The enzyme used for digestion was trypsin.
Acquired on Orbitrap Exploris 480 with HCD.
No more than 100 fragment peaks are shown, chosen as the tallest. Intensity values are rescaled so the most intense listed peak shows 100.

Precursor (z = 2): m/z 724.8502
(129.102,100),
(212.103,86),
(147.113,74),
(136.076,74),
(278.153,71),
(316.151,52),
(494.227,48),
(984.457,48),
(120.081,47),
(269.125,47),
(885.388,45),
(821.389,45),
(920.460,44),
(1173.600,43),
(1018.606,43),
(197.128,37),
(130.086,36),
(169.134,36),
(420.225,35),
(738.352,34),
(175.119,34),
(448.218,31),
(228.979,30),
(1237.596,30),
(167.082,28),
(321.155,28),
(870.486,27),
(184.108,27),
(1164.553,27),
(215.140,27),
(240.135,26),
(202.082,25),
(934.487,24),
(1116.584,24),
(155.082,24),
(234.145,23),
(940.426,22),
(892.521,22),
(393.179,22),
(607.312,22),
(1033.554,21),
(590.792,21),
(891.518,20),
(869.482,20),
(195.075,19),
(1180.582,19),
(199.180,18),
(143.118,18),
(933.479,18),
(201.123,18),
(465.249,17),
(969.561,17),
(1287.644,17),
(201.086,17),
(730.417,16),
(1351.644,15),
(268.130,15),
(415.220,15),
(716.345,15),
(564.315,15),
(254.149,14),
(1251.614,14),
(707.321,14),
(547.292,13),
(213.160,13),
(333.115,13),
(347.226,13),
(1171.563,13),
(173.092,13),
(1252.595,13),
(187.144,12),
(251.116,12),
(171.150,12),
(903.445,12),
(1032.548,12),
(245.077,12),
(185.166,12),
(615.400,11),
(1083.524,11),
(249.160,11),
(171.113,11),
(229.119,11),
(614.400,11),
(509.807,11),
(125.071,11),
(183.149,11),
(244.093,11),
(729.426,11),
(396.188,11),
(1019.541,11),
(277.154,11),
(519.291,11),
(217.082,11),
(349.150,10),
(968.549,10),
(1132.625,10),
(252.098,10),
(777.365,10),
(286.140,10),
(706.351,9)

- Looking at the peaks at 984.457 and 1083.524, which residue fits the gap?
  Gap: 99.067 | Match: valine (V) | Residue mass: 99.068

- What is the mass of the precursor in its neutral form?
  The calculation (m/z − 1.00728) × 2 returns 1447.686 Da.

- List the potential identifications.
  PNGPVVM(+15.99)MITDMK
ID confidence: fairly high, 90%
Close rivals: PNGPVVMM(+15.99)ITDMK [very low, 10%]
Same sequence; the site is what is uncertain.

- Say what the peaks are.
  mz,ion
129.102,y1-H2O
212.103,b2
147.113,y1
278.153,y2
494.227,y4
984.457,y8
269.125,b3
885.388,y7
821.389,y7-CH4SO
920.460,y8-CH4SO
1173.600,y11-CH4SO
130.086,y1-NH3
738.352,y6
448.218,b5-NH3
1237.596,y11
184.108,a2
1116.584,y10-CH4SO
393.179,y3
607.312,y5
590.792,y10++
195.075,b2-NH3
1180.582,y10
465.249,b5
1287.644,y12-CH4SO
1351.644,y12
564.315,b6
254.149,internal-GPV
547.292,b6-NH3
251.116,b3-H2O
1083.524,y9
349.150,b4-NH3
252.098,b3-NH3

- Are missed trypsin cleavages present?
  There are none.

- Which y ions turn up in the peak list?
  y1, y2, y3, y4, y5, y6, y7, y8, y9, y10, y11 and y12.

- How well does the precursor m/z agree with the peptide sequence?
  Against the calculated m/z of 724.8509, the error is -1.0 ppm.